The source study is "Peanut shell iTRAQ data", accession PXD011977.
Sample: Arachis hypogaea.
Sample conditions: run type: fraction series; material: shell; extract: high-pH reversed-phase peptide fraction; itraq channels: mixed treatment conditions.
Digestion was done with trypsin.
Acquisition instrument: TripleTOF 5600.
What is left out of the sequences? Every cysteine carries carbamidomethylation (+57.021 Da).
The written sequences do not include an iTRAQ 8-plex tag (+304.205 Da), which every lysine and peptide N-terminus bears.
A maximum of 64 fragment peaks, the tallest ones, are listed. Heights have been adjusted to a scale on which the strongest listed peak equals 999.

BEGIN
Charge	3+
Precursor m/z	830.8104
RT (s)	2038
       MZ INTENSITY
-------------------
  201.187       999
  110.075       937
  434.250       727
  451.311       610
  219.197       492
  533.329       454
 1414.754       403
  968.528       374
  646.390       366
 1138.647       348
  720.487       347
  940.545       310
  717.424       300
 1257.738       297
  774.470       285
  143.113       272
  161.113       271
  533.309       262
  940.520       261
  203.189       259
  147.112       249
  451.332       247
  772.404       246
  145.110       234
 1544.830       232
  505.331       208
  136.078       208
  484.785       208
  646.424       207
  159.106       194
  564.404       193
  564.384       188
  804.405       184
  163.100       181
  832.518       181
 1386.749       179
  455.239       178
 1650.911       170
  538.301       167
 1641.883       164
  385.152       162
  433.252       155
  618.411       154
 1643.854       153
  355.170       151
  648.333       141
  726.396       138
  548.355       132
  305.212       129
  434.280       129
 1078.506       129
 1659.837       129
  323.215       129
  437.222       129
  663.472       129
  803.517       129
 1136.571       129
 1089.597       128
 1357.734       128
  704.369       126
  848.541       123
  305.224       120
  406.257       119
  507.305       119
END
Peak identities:
| m/z | ion |
|---|---|
| 451.311 | y_1 +K |
| 564.404 | y_2 +L |
| 663.472 | y_3 +V |
| 720.487 | y_4 +G |
| 848.541 | y_5 +Q |
| 434.250 | b_1 +E |
| 533.329 | b_2 +V |
| 774.470 | b_5 +LAG |
| 968.528 | b_7 +GH |
| 484.785 | b_7²⁺ |
| 1138.647 | b_9 +LG |
| 1414.754 | b_11 +FE |
| 772.404 | b_12²⁺ +E |
| 406.257 | a_1 |
| 505.331 | a_2 |
| 618.411 | a_3 |
| 940.545 | a_7 |
| 455.239 | int(HLGF) |
| 305.212 | whole tag |
Putative peptide: EVLAGGHLGFEEVQGVLK, confident
Precursor mass error: -0.4 ppm
Intensity explained: 35%
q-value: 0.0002
Measured neutral mass: 2489.409 Da